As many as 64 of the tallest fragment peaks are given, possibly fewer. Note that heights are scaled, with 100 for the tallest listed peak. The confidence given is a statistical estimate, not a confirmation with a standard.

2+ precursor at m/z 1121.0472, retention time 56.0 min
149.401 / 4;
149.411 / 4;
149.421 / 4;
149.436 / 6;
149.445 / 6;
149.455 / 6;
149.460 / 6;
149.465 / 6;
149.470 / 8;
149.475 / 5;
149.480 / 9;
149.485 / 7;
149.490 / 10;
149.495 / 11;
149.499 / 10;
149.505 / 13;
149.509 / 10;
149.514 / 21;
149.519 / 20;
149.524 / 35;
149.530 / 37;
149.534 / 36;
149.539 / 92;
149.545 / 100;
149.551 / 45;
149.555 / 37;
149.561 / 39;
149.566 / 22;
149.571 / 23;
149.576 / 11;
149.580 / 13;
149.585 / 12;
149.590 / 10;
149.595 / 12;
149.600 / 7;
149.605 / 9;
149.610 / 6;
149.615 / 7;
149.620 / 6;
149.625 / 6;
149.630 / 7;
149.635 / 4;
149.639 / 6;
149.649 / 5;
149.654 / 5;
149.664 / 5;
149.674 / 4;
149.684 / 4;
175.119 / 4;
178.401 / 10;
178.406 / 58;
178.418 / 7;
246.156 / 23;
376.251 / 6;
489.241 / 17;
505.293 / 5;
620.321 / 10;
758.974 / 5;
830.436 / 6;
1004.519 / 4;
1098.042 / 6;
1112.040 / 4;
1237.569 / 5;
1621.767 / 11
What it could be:
1. [TMTpro]-AEDGS[Formyl]VIDYELIDQDAR [0.35]
2. anything else [0.65]
Measured neutral mass: 2240.080 Da
Annotated peaks:
149.401 / 4 [?];
149.411 / 4 [?];
149.421 / 4 [?];
149.436 / 6 [?];
149.445 / 6 [?];
149.455 / 6 [?];
149.460 / 6 [?];
149.465 / 6 [?];
149.470 / 8 [?];
149.475 / 5 [?];
149.480 / 9 [?];
149.485 / 7 [?];
149.490 / 10 [?];
149.495 / 11 [?];
149.499 / 10 [?];
149.505 / 13 [?];
149.509 / 10 [?];
149.514 / 21 [?];
149.519 / 20 [?];
149.524 / 35 [?];
149.530 / 37 [?];
149.534 / 36 [?];
149.539 / 92 [?];
149.545 / 100 [?];
149.551 / 45 [?];
149.555 / 37 [?];
149.561 / 39 [?];
149.566 / 22 [?];
149.571 / 23 [?];
149.576 / 11 [?];
149.580 / 13 [?];
149.585 / 12 [?];
149.590 / 10 [?];
149.595 / 12 [?];
149.600 / 7 [?];
149.605 / 9 [?];
149.610 / 6 [?];
149.615 / 7 [?];
149.620 / 6 [?];
149.625 / 6 [?];
149.630 / 7 [?];
149.635 / 4 [?];
149.639 / 6 [?];
149.649 / 5 [?];
149.654 / 5 [?];
149.664 / 5 [?];
149.674 / 4 [?];
149.684 / 4 [?];
175.119 / 4 [y1];
178.401 / 10 [?];
178.406 / 58 [?];
178.418 / 7 [?];
246.156 / 23 [y2];
376.251 / 6 [b1];
489.241 / 17 [y4];
505.293 / 5 [b2];
620.321 / 10 [b3];
758.974 / 5 [?];
830.436 / 6 [y7];
1004.519 / 4 [b7];
1098.042 / 6 [?];
1112.040 / 4 [precursor-H2O^2];
1237.569 / 5 [y10];
1621.767 / 11 [y14]

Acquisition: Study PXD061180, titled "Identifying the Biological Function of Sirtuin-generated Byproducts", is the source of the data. The sample was taken from Homo sapiens. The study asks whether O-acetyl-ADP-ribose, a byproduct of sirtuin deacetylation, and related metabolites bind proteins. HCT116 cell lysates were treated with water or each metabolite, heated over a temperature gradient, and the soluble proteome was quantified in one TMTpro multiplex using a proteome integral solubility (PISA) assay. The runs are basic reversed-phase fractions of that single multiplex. Enzyme: trypsin. Instrument: Orbitrap Fusion Lumos, HCD.